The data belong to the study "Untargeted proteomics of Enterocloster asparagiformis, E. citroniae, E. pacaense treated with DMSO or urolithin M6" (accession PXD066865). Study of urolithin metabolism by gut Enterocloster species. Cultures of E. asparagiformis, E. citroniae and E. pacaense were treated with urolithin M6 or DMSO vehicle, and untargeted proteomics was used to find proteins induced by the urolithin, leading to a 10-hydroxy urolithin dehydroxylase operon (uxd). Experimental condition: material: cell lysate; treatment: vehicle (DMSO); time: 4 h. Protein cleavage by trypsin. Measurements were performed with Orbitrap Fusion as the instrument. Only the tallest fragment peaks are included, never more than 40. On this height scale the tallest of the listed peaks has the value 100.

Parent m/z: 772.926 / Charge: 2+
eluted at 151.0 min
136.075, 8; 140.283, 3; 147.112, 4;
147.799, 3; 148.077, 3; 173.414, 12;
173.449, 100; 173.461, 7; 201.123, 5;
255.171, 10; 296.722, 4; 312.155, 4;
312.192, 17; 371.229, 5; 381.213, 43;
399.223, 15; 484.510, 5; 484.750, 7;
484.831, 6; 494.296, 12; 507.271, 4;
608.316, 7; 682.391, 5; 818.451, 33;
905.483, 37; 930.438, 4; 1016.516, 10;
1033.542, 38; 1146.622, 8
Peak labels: y4 (507.27) | y5 (608.32) | y7 (818.45) | y8 (905.48) | y9 (1033.54) | y10 (1146.62) | b2 (255.17) | b3 (312.19) | b4 (399.22) | y9-NH3 (1016.52) | b4-H2O (381.21) | b5-H2O (494.30) | a4 (371.23) | SI internal (201.12)
Peptide: (+27.99)-LLGSIQSPITNFAR (high)
Modifications: formylation on the N-terminus; Monoisotopic mass: 1543.8358 Da; Share of listed intensity explained: 58%; Cleavages seen: 8 of 13; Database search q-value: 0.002; Protein match: Large ribosomal subunit protein uL10 (rplJ, C0DBQ7); Position in protein: 138-151; Organism: [Clostridium] asparagiforme